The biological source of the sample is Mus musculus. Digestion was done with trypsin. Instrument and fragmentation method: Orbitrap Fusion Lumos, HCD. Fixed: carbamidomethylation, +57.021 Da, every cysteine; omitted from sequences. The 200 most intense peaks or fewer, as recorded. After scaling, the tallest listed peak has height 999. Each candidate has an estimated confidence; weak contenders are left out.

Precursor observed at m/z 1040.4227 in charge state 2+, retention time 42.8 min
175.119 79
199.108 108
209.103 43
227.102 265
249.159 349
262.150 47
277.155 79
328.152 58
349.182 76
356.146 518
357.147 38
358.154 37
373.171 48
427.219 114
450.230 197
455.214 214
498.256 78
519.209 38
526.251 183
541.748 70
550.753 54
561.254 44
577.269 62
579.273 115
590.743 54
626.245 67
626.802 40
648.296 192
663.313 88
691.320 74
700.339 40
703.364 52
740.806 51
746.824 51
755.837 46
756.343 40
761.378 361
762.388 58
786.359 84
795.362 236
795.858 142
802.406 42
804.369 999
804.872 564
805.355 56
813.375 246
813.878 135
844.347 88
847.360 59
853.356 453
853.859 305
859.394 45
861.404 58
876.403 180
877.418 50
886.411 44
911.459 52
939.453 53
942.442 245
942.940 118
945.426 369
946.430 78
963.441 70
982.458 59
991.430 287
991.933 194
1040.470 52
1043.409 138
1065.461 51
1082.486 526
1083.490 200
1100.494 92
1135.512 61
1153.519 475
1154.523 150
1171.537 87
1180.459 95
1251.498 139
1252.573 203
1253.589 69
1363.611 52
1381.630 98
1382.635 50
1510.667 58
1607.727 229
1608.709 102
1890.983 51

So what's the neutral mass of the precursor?
Using (m/z − 1.00728) × 2, the mass is 2078.831 Da.

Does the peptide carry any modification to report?
Yes. Present: phosphorylation on S9 and phosphorylation on S12.

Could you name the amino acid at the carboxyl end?
R, that is, arginine.

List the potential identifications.
YLPEEVAHS(+79.97)DIS(+79.97)ETSSR, 0.99

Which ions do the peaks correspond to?
175.119	y1
249.159	a2
262.150	y2
277.155	b2
349.182	y3
356.146	int. PEE
357.147	int. PEE iso1
450.230	y4
455.214	int. PEEV
526.251	int. PEEVA
561.254	y5-H2O
579.273	y5
590.743	y10-H3PO4 2+
626.245	y11-H3PO4 2+
648.296	y6-H3PO4
663.313	int. PEEVAH
761.378	y7-H3PO4
762.388	y7-H3PO4 iso1
802.406	b7
853.356	y15-H3PO4 2+
853.859	y15-H3PO4 2+ iso1
876.403	y8-H3PO4
911.459	a8
939.453	b8
991.430	precursor-H3PO4 2+
991.933	precursor-H3PO4 2+ iso1
1043.409	y9-H3PO4
1180.459	y10-H3PO4
1251.498	y11-H3PO4

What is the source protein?
Glutamate receptor ionotropic, NMDA 2A (Grin2a, P35436), residues 1051 to 1067.

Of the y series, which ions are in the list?
y1, y2, y3, y4 and y5.